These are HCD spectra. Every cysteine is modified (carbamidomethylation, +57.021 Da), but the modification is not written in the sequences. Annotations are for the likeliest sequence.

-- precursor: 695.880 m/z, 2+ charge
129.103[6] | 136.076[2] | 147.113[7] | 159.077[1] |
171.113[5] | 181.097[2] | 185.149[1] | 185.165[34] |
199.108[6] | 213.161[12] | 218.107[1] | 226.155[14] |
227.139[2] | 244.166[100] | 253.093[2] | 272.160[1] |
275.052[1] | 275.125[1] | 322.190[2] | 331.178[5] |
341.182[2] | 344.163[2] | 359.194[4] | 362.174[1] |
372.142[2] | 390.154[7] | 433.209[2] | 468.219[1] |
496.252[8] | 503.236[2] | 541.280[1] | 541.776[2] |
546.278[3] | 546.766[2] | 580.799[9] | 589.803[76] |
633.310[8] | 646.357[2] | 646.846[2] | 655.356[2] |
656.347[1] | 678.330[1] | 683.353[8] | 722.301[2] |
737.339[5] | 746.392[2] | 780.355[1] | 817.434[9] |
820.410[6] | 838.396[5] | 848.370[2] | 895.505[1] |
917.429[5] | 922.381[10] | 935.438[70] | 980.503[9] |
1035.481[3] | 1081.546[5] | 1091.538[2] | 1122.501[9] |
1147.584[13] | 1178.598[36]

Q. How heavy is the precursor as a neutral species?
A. 1389.745 Da, which is the difference m/z − 1.00728 multiplied by 2.

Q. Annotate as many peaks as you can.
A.
147.113,y(1)+
244.166,y(2)+
359.194,y(3)+
496.252,y(4)+
633.310,y(5)+
746.392,y(6)+
817.434,y(7)+
980.503,y(8)+
1081.546,y(9)+
541.280,y(9)++
1178.598,y(10)+
589.803,y(10)++
213.161,b(2)+
895.505,b(8)+
1147.584,b(10)+
129.103,y(1)-H2O+
226.155,y(2)-H2O+
227.139,y(2)-NH3+
341.182,y(3)-H2O+
580.799,y(10)-H2O++
185.165,a(2)+
171.113,int(PT-CO)
181.097,int(PT-H2O)
199.108,int(PT)
253.093,int(HD)
275.125,int(HH)
322.190,int(ALH)
344.163,int(PTY-H2O)
362.174,int(PTY)
390.154,int(HHD)
433.209,int(PTYA)
503.236,int(LHHD)
683.353,int(PTYALH)
136.076,imm(Y)

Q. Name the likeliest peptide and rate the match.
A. VIPTYALHHDPK
Reliability: almost certain, 99%
Lower-ranked matches: -

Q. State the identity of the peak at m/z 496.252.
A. m/z 496.252, ion y(4)+, the last 4 residues (HDPK), charge 1+.

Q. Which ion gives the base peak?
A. Identity of m/z 244.166: y(2)+ - the last 2 residues (PK), charge 1+.